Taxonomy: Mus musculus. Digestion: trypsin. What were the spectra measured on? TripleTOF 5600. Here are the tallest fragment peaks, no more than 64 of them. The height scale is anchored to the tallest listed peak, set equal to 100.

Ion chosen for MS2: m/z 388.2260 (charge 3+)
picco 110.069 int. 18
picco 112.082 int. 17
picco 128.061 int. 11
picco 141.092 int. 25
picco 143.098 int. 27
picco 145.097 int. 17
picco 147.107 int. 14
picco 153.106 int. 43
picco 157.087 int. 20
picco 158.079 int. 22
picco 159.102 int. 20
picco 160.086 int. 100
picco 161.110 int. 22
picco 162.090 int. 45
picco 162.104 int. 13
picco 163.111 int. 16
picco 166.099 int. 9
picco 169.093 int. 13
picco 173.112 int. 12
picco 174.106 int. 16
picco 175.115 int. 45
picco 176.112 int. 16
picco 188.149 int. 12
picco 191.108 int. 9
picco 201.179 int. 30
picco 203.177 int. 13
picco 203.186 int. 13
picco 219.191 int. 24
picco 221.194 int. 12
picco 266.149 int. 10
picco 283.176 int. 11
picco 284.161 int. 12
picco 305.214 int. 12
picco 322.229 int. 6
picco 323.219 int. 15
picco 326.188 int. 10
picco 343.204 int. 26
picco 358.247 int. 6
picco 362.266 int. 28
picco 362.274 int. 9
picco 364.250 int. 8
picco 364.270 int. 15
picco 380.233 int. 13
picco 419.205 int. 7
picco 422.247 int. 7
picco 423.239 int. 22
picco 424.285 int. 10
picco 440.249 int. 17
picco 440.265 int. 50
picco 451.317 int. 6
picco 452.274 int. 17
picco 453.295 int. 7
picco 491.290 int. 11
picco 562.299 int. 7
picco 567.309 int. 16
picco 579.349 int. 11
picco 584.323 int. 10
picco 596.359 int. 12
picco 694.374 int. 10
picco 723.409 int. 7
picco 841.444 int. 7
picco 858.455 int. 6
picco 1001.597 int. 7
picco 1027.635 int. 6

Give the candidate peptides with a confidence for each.
(itraq8)-FDRPPAR (prob. 95%)

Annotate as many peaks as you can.
305.214: intact tag
326.188: y3-NH3+
343.204: y3+
422.247: y4-H2O+
423.239: y4-NH3+
424.285: a1+
440.265: y4+
452.274: b1+
567.309: b2+
596.359: y5+
694.374: y6-NH3+
723.409: b3+